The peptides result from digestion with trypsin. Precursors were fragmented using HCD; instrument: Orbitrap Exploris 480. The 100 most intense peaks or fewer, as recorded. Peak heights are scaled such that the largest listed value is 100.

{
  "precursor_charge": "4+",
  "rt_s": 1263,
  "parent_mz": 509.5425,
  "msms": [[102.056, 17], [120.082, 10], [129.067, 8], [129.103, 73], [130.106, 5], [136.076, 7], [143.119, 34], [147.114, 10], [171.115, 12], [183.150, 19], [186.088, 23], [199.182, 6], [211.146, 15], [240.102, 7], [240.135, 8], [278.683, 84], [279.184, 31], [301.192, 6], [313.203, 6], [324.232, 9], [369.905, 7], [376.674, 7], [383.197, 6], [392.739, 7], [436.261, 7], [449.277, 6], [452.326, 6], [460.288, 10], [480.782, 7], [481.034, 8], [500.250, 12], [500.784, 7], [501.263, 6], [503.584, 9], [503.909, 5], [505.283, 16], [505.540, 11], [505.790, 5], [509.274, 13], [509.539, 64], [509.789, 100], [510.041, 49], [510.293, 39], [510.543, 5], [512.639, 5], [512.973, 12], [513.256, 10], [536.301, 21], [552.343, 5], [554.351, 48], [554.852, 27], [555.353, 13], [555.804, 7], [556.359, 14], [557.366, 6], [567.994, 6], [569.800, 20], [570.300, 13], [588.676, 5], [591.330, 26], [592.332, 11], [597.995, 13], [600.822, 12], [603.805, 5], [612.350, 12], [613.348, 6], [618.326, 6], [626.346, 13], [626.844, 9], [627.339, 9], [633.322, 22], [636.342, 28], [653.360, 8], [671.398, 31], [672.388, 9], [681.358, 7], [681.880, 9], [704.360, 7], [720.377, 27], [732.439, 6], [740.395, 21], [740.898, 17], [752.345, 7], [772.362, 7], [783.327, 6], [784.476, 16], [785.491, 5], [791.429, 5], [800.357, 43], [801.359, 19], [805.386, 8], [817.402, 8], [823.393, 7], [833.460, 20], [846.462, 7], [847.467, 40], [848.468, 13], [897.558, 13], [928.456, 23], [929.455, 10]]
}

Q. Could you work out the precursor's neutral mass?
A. 2034.141 Da, where the mass equals 4 times (m/z − 1.00728).

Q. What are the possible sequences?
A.
* DRLDNGEKPLLLDVRGPK [confident, 99%]

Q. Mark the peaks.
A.
mz,ion
102.056,imm. E
129.103,y1-H2O
130.106,y1-H2O isotope
147.114,y1
278.683,y5++
279.184,y5++ isotope
301.192,y3
313.203,VRG internal
324.232,PLL internal
369.905,y10+++
392.739,y7++
449.277,y8++
452.326,KPLL internal
480.782,y17++++
481.034,y17++++ isotope
500.250,b4
505.283,precursor-NH3++++
509.539,precursor++++
509.789,precursor++++ isotope
510.041,precursor++++ 2nd isotope
510.293,precursor++++ 3rd isotope
512.639,y14+++
513.256,b9++
552.343,PLLLD internal
554.351,y10++
554.852,y10++ isotope
555.353,y10++ 2nd isotope
556.359,y5
557.366,y5 isotope
569.800,b10++
570.300,b10++ isotope
588.676,y16+++
597.995,b16+++
626.346,b11++
626.844,b11++ isotope
740.395,b13++
740.898,b13++ isotope
772.362,a7
783.327,b7-NH3
784.476,y7
800.357,b7
801.359,b7 isotope
897.558,y8
928.456,b8
929.455,b8 isotope